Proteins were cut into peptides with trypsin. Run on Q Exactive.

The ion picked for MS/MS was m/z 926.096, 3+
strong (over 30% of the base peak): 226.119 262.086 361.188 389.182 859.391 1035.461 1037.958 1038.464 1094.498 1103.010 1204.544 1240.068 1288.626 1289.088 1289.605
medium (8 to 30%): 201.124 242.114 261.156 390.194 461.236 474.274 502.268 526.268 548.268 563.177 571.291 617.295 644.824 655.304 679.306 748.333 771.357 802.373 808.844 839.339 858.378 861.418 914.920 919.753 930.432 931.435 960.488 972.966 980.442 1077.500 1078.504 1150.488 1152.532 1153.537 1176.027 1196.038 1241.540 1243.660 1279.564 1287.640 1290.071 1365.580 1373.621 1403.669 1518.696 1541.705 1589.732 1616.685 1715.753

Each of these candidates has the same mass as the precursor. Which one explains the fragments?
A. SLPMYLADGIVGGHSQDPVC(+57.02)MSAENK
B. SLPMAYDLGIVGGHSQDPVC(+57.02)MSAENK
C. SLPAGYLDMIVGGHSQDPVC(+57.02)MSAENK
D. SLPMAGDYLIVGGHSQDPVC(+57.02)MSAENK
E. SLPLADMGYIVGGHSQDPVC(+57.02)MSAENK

SLPAGYLDMIVGGHSQDPVC(+57.02)MSAENK, labeled C.

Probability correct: 0.99
Annotated peaks: y(2) 261.156, y(3) 390.194, y(4) 461.236, y(5) 548.268, y(6) 679.306, y(7) 839.339, y(9) 1035.461, y(10) 1150.488, y(12) 1365.580, y(15) 1616.685, y(15)^2 808.844, y(16) 1715.753, y(16)^2 858.378, y(17)^2 914.920, y(18)^2 980.442, y(19)^2 1037.958, y(20)^2 1094.498, y(21)^2 1176.027, y(22)^2 1204.544, y(23)^2 1240.068, y(24)^3 859.391, b(2) 201.124, b(6)-18 571.291, b(9)-18 930.432, int(PAG) 226.119, int(PAGY) 389.182, int(PAGYL) 502.268, int(PAGYLD) 617.295, y(19)^2 iso1 1038.464